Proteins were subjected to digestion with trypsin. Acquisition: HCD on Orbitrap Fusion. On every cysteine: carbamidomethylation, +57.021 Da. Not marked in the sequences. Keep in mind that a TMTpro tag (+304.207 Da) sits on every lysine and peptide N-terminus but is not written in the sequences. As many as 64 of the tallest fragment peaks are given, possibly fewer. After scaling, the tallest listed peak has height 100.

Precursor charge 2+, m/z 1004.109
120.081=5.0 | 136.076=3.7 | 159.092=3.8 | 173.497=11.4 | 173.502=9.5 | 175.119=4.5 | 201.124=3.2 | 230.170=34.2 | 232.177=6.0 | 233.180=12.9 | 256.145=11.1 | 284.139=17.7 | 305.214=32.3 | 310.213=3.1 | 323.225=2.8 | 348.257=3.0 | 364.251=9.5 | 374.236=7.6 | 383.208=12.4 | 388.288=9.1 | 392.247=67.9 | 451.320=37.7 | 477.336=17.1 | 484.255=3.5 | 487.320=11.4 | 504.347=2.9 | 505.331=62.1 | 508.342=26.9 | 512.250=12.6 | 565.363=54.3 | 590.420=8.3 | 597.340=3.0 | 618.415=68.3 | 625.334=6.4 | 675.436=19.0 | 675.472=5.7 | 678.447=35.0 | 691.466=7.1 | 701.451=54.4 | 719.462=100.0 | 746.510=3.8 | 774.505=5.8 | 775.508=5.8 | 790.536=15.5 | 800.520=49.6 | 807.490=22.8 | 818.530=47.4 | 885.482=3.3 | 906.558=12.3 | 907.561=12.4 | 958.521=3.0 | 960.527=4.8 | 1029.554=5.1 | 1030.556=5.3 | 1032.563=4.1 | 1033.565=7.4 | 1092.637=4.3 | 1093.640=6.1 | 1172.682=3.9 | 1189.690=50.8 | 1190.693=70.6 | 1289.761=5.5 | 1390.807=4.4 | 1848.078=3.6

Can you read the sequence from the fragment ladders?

The precursor ion at m/z 1004.109 carries charge 2+, so its neutral mass is 2006.203 Da.

Reading the y ions from the C-terminus, with water plus a proton (19.018) as the start:
y1 451.320: +432.302 = K(+304.21)
y2 508.342: +57.022 = G
y3 565.363: +57.021 = G
y4 678.447: +113.084 = L/I
y5 807.490: +129.043 = E
y6 906.558: +99.068 = V
y7 1092.637: +186.079 = W
y8 1189.690: +97.053 = P
How far from the last y ion to MH+? 817.52 = residues not identified by this step

b ladder (N-terminus first), start = proton (1.007):
b1 392.247: +391.240 = S with the terminal +304.21
b2 505.331: +113.084 = L/I
b3 618.415: +113.084 = L/I
b4 719.462: +101.047 = T
b5 818.530: +99.068 = V

The peptide that matches is SILTVPWVELGGK, with a calculated mass of 2006.206 Da. Note that the steps do not separate L from I.

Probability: 99%
Identified fragments: [(719.462, "b4+"), (1190.693, "y8+ isotope"), (618.415, "b3+"), (392.247, "b1+"), (505.331, "b2+"), (701.451, "b4-H2O+"), (565.363, "y3+"), (1189.690, "y8+"), (800.520, "b5-H2O+"), (818.530, "b5+"), (451.320, "y1+"), (678.447, "y4+"), (305.214, "whole tag"), (508.342, "y2+"), (807.490, "y5+"), (284.139, "PW internal"), (477.336, "a2+"), (790.536, "a5+"), (512.250, "PWVE internal"), (907.561, "y6+ isotope"), (383.208, "VPW internal"), (906.558, "y6+"), (487.320, "b2-H2O+"), (256.145, "PW-CO internal"), (364.251, "a1+"), (590.420, "a3+"), (691.466, "a4+"), (625.334, "PWVEL internal"), (1092.637, "y7+"), (159.092, "Imm-W"), (484.255, "TVPW internal"), (201.124, "TV internal")]